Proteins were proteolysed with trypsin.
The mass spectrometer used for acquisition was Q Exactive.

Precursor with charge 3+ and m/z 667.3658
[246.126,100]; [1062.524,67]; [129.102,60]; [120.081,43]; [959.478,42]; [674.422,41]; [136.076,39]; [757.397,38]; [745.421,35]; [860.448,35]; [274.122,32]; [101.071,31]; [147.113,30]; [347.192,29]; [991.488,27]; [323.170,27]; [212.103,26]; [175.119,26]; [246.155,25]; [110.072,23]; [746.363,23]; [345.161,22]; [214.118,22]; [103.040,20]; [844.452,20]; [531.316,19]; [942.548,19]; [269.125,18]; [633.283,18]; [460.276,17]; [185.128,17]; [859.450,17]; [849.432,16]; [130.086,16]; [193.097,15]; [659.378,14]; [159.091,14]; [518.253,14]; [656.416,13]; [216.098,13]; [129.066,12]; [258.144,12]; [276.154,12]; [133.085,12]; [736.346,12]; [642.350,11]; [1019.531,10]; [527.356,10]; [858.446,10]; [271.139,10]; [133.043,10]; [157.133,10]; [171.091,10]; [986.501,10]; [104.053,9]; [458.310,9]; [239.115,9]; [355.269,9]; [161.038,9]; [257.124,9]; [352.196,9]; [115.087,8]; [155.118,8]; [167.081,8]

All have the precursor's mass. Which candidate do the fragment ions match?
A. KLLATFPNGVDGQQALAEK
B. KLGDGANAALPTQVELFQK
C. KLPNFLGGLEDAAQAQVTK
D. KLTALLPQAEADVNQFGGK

Option A. The b and y ion matches total 12 for A, 1 for B, 2 for C and 2 for D.

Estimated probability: 99%
Peak assignments:
- Q immonium, 101.071
- F immonium, 120.081
- y1-H2O+, 129.102
- y1-NH3+, 130.086
- y1+, 147.113
- y2-H2O+, 258.144
- internal PNG, 269.125
- internal NGV, 271.139
- y2+, 276.154
- y3+, 347.192
- b3+, 355.269
- y4+, 460.276
- b5+, 527.356
- y5+, 531.316
- y6-NH3+, 642.350
- b6-H2O+, 656.416
- y6+, 659.378
- b6+, 674.422
- y8+, 844.452
- b9+, 942.548
- y9+, 959.478